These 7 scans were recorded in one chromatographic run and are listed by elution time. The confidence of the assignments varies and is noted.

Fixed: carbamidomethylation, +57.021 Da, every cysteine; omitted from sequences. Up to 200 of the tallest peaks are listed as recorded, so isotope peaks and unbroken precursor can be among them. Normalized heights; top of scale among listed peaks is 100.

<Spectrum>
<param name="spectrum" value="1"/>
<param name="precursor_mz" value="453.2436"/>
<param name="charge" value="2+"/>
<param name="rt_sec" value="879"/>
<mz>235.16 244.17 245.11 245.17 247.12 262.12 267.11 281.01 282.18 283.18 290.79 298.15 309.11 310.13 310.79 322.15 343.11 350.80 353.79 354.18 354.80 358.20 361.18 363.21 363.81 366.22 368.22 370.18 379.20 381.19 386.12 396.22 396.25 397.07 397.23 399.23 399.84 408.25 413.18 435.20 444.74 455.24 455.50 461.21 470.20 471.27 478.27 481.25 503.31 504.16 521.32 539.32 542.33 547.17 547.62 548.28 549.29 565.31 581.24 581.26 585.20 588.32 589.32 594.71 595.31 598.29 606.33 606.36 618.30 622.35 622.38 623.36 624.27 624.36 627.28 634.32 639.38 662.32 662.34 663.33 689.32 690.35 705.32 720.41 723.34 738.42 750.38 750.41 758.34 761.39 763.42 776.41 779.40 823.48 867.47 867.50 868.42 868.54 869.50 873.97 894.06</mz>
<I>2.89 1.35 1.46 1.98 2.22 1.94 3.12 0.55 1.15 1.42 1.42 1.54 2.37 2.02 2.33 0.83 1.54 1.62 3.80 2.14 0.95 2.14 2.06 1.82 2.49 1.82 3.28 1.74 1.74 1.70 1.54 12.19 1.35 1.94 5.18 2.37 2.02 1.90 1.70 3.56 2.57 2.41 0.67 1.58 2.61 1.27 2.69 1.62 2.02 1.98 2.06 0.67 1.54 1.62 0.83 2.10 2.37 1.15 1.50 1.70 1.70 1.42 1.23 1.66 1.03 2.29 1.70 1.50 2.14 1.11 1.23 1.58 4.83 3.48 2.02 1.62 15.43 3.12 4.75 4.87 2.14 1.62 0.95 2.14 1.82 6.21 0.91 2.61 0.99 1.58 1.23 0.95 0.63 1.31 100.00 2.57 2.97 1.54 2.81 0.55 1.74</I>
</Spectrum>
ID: HEPAINPK
Assignment confidence: toss-up, 60%
Alternative assignments: none
Peaks accounted for: 639.38 [y6]; 435.20 [b4]; 267.11 [b2]; 662.32 [b6]; 750.41 [y7-H2O]; 358.20 [y3]; 548.28 [b5]; 634.32 [a6]; 542.33 [y5]; 244.17 [y2]; 622.35 [y6-NH3]

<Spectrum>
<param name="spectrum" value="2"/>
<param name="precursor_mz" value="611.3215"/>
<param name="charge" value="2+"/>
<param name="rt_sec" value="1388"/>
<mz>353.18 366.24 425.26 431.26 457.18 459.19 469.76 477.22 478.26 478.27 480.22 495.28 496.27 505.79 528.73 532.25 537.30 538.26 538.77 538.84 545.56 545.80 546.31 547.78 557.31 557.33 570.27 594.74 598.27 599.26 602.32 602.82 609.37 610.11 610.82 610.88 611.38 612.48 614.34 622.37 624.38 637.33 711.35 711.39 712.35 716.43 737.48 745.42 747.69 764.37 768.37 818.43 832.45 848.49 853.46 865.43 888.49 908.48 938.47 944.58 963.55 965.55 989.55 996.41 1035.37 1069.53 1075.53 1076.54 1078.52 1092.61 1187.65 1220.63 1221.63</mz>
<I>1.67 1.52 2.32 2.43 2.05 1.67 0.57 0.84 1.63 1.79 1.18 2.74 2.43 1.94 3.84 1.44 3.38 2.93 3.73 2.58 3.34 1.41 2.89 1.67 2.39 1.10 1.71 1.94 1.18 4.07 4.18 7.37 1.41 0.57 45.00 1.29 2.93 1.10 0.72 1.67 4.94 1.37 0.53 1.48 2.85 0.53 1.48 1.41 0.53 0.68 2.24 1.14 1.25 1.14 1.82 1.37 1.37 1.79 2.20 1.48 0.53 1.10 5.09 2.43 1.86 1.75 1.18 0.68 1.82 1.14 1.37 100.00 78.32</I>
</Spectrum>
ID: MTDHLIGLGHK
Assignment confidence: very likely, 85%
Alternative assignments: none
Bonds covered: 8 of 10
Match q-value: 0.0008
Protein's organism: Caulobacter vibrioides
Peaks accounted for: 1221.63 [precursor]; 602.82 [precursor-NH3++]; 989.55 [y9]; 624.38 [y6]; 602.32 [precursor-H2O++]; 538.26 [b10++]; 495.28 [y9++]; 768.37 [b7]; 938.47 [b9]; 570.27 [a5]; 737.48 [y7]; 545.80 [y10++]; 598.27 [b5]; 1075.53 [b10]; 1076.54 [b10 isotope]; 711.35 [b6]

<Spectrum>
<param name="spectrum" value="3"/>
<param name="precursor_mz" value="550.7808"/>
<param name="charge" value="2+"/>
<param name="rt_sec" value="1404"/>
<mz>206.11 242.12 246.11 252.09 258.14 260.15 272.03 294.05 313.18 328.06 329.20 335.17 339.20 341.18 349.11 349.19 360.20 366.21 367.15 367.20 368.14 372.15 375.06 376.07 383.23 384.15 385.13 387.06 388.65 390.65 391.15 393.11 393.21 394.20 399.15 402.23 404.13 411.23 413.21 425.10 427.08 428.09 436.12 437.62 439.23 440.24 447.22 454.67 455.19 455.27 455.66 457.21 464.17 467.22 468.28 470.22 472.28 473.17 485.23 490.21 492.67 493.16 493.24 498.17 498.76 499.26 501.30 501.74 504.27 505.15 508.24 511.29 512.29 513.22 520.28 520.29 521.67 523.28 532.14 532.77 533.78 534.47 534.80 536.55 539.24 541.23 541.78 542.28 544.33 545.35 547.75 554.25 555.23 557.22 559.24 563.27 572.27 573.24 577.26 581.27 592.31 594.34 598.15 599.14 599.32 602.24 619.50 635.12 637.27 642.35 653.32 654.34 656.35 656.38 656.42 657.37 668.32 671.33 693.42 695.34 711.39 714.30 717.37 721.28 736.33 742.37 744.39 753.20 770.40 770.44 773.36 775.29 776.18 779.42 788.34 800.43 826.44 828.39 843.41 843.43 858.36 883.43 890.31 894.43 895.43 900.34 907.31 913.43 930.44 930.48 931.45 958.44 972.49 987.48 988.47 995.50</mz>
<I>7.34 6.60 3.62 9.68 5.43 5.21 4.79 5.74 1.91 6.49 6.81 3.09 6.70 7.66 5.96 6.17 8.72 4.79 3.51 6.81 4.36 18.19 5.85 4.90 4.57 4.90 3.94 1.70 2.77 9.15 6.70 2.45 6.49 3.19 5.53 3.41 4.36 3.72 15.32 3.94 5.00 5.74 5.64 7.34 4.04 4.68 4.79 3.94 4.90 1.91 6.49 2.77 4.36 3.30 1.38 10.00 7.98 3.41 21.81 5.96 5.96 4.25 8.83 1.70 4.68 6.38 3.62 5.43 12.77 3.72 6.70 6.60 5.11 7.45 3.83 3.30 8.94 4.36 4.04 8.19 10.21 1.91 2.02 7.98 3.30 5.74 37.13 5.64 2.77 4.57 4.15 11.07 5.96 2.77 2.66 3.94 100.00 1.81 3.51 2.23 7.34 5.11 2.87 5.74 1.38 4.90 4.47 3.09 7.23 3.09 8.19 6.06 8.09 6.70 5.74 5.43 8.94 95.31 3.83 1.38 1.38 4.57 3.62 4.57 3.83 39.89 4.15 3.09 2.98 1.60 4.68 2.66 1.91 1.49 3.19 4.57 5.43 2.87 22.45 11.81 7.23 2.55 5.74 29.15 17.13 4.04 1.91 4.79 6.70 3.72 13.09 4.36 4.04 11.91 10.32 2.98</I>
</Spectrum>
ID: LGSTAVSITHD
Assignment confidence: near certain, 99%
Alternative assignments: none
Bonds covered: 8 of 10
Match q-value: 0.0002
Protein's organism: Caulobacter vibrioides
Peaks accounted for: 572.27 [y5]; 671.33 [y6]; 742.37 [y7]; 541.78 [precursor-H2O++]; 485.23 [y4]; 372.15 [y3]; 413.21 [y8-H2O++]; 987.48 [y10]; 843.43 [y8]; 554.25 [y5-H2O]; 653.32 [y6-H2O]; 341.18 [b4-H2O]; 930.44 [y9]; 511.29 [b6-H2O]; 258.14 [b3]; 246.11 [internal-GST]; 467.22 [y4-H2O]; 711.39 [b8-H2O]

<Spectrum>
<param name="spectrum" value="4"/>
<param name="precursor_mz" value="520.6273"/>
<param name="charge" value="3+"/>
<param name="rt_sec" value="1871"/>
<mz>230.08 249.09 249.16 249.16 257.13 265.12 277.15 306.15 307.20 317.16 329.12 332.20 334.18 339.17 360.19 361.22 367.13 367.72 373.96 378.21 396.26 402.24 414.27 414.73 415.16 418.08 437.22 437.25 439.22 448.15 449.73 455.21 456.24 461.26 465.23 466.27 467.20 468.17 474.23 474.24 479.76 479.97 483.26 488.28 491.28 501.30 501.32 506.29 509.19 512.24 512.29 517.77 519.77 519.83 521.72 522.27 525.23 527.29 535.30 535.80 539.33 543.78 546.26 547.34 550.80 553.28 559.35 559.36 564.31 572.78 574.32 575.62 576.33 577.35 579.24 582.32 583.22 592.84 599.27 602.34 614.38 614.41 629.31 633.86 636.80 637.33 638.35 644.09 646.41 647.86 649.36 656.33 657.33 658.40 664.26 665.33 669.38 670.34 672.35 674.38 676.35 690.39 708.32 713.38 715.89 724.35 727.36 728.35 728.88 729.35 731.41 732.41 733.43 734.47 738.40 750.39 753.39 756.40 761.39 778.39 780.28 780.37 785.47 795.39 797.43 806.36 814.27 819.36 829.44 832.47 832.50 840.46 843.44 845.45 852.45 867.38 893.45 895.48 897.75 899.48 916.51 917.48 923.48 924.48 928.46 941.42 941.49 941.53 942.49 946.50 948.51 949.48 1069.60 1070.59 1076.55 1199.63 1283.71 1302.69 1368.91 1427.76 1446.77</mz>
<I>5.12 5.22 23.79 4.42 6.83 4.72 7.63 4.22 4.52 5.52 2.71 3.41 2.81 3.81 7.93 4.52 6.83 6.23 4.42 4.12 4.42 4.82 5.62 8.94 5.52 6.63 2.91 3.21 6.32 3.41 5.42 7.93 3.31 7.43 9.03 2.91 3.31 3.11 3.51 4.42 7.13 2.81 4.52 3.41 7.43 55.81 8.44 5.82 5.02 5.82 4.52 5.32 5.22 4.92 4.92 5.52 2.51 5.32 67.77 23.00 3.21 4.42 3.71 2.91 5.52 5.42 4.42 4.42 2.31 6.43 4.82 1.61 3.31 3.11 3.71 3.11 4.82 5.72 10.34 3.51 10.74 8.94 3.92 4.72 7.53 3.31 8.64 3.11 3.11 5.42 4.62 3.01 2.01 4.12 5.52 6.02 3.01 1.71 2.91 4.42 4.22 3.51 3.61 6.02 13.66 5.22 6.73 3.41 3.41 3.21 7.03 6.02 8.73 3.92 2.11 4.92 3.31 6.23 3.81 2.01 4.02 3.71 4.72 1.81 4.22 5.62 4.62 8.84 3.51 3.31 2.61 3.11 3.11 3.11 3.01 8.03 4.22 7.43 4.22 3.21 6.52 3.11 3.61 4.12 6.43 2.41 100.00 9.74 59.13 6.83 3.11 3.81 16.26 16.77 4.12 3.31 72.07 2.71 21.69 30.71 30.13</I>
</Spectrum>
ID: LYTIKPDDISAPVK
Assignment confidence: near certain, 99%
Alternative assignments: none
Bonds covered: 8 of 13
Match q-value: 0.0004
Protein's organism: Caulobacter vibrioides
Peaks accounted for: 941.49 [y9]; 1283.71 [y12]; 535.30 [y10++]; 942.49 [y9 isotope]; 501.30 [y5]; 1446.77 [y13]; 249.16 [a2]; 535.80 [y10++ isotope]; 1069.60 [y10]; 614.38 [y6]; 599.27 [internal-PDDISA]; 465.23 [b8-NH3++]; 360.19 [b3-H2O]; 277.15 [b2]; 491.28 [b4]; 946.50 [b8]; 928.46 [b8-H2O]; 414.27 [y4]; 265.12 [internal-YT]; 396.26 [y4-H2O]; 378.21 [b3]; 924.48 [y9-H2O isotope]; 923.48 [y9-H2O]; 602.34 [b5-NH3]; 1199.63 [b11-H2O]

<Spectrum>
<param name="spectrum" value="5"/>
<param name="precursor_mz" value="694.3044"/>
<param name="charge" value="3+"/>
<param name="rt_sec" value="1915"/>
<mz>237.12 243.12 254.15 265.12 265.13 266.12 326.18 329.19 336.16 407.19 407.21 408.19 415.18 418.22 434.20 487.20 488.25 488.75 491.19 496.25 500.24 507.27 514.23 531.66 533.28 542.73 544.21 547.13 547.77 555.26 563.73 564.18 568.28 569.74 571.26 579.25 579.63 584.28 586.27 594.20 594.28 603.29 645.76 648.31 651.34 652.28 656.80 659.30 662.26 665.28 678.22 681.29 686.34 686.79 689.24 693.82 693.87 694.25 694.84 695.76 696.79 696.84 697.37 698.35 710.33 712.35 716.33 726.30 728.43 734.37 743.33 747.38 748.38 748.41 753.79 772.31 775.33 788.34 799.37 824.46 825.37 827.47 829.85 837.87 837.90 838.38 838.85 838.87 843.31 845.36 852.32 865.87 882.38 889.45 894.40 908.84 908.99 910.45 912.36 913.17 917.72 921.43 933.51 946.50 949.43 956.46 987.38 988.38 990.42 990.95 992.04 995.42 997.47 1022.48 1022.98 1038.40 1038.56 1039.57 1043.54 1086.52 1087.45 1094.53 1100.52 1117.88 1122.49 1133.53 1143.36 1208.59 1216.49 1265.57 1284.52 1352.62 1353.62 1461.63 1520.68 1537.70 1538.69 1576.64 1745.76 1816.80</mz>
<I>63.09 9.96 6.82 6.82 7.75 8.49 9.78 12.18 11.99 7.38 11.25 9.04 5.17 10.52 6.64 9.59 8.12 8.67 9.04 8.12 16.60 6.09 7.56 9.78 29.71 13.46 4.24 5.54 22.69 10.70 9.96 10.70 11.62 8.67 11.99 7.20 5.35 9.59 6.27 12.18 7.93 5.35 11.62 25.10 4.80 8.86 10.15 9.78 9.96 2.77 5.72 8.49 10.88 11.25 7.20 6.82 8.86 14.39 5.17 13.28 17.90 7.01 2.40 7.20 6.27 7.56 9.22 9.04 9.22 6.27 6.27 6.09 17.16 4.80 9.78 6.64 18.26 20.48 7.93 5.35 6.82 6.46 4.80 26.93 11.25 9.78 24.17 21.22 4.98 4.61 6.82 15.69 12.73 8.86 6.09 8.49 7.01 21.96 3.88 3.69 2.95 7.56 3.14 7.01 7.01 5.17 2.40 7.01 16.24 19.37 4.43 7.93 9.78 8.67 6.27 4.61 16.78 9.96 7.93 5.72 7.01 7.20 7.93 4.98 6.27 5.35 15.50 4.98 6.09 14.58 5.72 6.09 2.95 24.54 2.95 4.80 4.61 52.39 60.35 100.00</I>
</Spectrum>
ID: no peptide assigned

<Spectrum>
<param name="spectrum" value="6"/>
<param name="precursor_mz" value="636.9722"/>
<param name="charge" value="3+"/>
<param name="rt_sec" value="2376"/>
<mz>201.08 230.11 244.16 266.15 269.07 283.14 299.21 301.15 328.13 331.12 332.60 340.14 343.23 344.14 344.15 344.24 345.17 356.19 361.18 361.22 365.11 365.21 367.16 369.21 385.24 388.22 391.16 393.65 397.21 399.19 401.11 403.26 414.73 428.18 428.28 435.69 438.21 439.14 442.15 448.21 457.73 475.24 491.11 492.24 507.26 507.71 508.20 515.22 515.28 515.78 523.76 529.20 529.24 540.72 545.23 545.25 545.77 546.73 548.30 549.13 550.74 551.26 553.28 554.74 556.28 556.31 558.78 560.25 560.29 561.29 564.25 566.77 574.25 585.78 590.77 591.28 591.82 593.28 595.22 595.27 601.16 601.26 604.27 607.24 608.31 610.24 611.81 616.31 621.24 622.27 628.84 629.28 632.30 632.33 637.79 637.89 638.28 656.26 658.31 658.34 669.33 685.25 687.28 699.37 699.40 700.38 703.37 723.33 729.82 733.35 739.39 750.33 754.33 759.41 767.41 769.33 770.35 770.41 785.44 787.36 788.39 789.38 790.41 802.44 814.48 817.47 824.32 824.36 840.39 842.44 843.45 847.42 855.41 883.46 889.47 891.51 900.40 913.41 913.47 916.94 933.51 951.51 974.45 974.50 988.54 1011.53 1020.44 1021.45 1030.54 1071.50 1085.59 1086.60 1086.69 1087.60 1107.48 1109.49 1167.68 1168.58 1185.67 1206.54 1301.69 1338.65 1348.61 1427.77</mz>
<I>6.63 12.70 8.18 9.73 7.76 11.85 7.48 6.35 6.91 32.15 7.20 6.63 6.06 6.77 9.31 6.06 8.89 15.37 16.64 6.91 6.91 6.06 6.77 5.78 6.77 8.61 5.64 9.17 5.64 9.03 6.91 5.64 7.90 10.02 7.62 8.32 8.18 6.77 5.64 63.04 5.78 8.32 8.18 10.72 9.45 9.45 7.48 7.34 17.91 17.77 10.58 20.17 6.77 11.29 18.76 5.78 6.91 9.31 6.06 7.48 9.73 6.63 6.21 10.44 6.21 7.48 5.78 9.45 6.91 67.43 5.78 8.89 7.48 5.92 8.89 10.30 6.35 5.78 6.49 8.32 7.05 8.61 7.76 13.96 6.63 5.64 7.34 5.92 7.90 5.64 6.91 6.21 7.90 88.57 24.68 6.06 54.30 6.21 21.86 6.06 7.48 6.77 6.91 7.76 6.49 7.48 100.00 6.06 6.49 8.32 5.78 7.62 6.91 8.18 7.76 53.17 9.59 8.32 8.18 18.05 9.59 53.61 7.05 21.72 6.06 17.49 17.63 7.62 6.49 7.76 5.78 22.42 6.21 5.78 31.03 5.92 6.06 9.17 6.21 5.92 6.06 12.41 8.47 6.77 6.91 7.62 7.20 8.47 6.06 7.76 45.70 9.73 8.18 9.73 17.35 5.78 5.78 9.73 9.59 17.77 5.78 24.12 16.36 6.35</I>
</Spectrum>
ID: SENLQDVPVSVAAISGER with a potassium ion in place of a proton (+37.956 Da); the site is not settled
Assignment confidence: very likely, 90%
Alternative assignments: none
Protein's organism: Caulobacter vibrioides
Peaks accounted for: 703.37 [y7]; 632.33 [y6]; 561.29 [y5]; 448.21 [y4]; 1085.59 [y11]; 331.12 [b3]; 889.47 [y9]; 802.44 [y8]; 1206.54 [b11]; 824.32 [b7]; 1107.48 [b10]; 361.18 [y3]; 1348.61 [b13]; 1086.60 [y11 isotope]; 1087.60 [y11 2nd isotope]; 344.15 [y3-NH3]; 1021.45 [b9 isotope]; 733.35 [y14++]; 669.33 [y13++]; 1020.44 [b9]; 988.54 [y10]

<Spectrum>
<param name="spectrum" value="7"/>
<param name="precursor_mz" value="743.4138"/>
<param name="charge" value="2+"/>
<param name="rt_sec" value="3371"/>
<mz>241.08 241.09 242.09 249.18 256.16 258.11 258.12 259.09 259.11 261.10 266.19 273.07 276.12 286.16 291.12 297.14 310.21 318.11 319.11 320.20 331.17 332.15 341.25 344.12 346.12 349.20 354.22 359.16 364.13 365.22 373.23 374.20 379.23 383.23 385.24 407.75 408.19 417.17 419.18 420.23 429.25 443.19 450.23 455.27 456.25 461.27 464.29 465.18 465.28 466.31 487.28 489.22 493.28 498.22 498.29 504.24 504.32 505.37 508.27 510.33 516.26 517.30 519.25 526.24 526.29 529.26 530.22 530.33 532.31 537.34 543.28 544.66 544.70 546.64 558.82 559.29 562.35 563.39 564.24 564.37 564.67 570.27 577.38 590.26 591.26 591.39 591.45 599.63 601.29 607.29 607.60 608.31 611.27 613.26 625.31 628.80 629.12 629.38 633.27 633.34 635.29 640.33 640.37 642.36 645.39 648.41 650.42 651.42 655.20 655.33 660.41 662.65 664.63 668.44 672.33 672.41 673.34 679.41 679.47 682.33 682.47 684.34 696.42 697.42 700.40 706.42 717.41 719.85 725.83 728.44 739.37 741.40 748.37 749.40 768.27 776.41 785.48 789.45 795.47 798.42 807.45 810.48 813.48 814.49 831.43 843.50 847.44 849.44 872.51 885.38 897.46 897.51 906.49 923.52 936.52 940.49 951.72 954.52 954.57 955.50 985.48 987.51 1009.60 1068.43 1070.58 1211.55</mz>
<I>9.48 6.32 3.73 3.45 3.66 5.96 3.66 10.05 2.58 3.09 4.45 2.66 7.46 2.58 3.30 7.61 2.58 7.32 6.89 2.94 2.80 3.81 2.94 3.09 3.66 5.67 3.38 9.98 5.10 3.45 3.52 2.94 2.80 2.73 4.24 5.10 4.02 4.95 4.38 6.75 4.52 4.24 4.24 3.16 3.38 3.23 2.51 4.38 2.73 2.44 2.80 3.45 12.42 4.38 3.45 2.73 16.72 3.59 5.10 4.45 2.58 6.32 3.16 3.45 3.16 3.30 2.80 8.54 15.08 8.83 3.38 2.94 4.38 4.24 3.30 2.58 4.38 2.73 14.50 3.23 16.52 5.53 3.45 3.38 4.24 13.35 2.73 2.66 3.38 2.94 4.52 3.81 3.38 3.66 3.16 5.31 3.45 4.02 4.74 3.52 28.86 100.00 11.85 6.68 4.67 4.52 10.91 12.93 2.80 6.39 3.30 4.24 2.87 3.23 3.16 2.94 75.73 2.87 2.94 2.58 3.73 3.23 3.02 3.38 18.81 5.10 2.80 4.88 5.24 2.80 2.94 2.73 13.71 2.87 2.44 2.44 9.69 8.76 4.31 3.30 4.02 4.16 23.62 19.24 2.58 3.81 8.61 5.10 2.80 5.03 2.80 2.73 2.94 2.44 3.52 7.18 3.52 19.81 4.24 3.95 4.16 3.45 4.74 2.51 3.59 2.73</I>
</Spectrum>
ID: LAALYPAIPVISEE
Assignment confidence: likely, 80%
Alternative assignments: none
Peaks accounted for: 673.34 [y6]; 813.48 [b8]; 954.52 [y9]; 814.49 [b8 isotope]; 700.40 [b7]; 504.32 [a5]; 532.31 [b5]; 591.39 [internal-PAIPVI]; 259.09 [y2-H2O]; 655.33 [y6-H2O]; 364.13 [y3]; 1009.60 [b10]; 795.47 [b8-H2O]; 256.16 [b3]; 346.12 [y3-H2O]; 936.52 [y9-H2O]; 526.29 [internal-PVISE]

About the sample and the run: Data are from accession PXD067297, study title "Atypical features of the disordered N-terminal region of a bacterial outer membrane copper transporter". This one is from Caulobacter vibrioides NA1000. Caulobacter vibrioides strains with mutated or truncated PcoB (outer membrane copper transporter) and PcoA were compared by proteomics of periplasmic/outer membrane fractions. The study asks how the PcoB N-terminal domain affects PcoA and PcoB abundance and stability. The peptides come from proteins digested with trypsin. Measured on timsTOF Pro.